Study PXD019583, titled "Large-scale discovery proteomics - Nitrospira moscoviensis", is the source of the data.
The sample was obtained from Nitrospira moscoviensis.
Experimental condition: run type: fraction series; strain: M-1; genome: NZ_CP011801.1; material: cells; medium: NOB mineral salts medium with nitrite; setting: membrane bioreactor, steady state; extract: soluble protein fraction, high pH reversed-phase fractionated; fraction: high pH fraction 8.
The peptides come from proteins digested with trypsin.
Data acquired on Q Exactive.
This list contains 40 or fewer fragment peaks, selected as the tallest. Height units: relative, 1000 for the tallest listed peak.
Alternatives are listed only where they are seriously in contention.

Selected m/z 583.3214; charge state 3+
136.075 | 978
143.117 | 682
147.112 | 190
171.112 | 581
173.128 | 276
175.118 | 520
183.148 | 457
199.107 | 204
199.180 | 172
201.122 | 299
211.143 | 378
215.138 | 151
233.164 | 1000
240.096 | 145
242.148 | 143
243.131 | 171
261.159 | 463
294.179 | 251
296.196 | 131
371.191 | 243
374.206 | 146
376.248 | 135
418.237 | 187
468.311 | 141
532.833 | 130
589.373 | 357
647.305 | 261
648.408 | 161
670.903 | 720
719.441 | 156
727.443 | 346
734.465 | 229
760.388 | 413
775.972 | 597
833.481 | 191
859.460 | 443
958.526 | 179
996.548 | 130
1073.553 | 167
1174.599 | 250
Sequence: LFISLTDVVINDKDR
Confidence: very high, 99%
Alternatives: n/a
Calculated mass: 1746.9516 Da | Share of listed intensity explained: 30% | Bonds covered: 9 of 14 | Source protein: Uncharacterized protein (NITMOv2_4189, A0A0K2GI85) | Protein positions: 42-56 | Observed mass: 1746.942 Da | Residues the ladder does not order: L1-F2, I3-L5, N11-D12, K13-D14
Ions assigned: y1 at 175.118, a2 at 233.164, b2 at 261.159, y3 at 418.237, y5 at 647.305, y6 at 760.388, y7 at 859.460, y8 at 958.526, y9 at 1073.553, y10 at 1174.599